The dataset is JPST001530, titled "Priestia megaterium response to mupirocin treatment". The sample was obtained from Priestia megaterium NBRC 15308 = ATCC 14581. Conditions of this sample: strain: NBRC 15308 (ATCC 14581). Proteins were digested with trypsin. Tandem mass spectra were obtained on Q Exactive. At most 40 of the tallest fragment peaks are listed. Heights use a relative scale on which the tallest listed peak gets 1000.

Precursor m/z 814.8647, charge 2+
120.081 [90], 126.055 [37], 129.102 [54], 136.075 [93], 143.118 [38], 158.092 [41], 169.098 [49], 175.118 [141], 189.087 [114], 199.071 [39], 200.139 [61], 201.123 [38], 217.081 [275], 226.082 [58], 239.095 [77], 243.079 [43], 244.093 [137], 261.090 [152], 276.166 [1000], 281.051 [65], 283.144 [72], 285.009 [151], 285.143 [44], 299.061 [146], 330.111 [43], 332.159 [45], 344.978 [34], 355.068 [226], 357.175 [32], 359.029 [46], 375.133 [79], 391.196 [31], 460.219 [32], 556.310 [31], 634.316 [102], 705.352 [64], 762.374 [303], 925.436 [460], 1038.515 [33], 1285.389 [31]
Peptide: SEMENIYGASGVDTR
Estimated probability: 0.99
PTMs: none | Theoretical neutral mass: 1627.7148 Da | Bonds covered: 9 of 14 | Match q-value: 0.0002 | Organism: Priestia megaterium | Observed mass: 1627.715 Da
Peaks accounted for: 136.08 = Imm-Y, 158.09 = y1-17, 175.12 = y1, 189.09 = a2, 199.07 = b2-18, 217.08 = b2, 226.08 = int EN-18, 243.08 = int EM-18, 244.09 = int EN, 261.09 = int EM, 276.17 = y2, 330.11 = b3-18, 357.18 = int ENI, 375.13 = int MEN, 391.20 = y3, 634.32 = y6, 705.35 = y7, 762.37 = y8, 925.44 = y9, 1038.52 = y10